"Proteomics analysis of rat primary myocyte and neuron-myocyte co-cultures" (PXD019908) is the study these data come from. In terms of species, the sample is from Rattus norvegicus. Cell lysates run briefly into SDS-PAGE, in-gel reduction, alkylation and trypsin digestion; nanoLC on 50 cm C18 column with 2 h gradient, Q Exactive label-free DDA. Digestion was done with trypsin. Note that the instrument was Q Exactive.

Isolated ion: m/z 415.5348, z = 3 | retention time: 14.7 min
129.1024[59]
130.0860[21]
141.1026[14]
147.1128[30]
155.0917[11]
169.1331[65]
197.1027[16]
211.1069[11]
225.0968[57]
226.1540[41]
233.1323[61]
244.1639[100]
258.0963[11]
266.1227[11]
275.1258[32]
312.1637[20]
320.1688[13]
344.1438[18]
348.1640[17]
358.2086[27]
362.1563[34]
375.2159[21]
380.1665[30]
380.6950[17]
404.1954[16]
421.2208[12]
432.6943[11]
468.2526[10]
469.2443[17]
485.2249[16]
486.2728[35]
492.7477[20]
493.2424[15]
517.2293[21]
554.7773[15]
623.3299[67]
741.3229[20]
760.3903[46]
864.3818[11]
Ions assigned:
| m/z | ion |
|---|---|
| 147.1128 | y1 +K |
| 244.1639 | y2 +P |
| 358.2086 | y3 +N |
| 486.2728 | y4 +Q |
| 623.3299 | y5 +H |
| 312.1637 | y5^2 |
| 760.3903 | y6 +H |
| 380.6950 | y6^2 |
| 492.7477 | y8^2 +SH |
| 348.1640 | b3 +M(ox)IS |
| 485.2249 | b4 +H |
| 380.1665 | b6^2 +HH |
| 129.1024 | y1-H2O |
| 130.0860 | y1-NH3 |
| 226.1540 | y2-H2O |
| 469.2443 | y4-NH3 |
| 421.2208 | b4-CH4SO |
| 741.3229 | b6-H2O |
| 233.1323 | a2 |
| 320.1688 | a3 |
| 197.1027 | internal SH-CO |
| 225.0968 | internal SH |
| 275.1258 | internal HH |
| 362.1563 | internal SHH |
| 517.2293 | internal HHQN |
Potential peptides:
1. M(ox)ISHHHQNPK, 99%
PTMs: oxidation on M1
Chemical formula: C52H81N19O15S
Error: -4.4 ppm
Intensity explained: 78%
Bond coverage: 8 of 9
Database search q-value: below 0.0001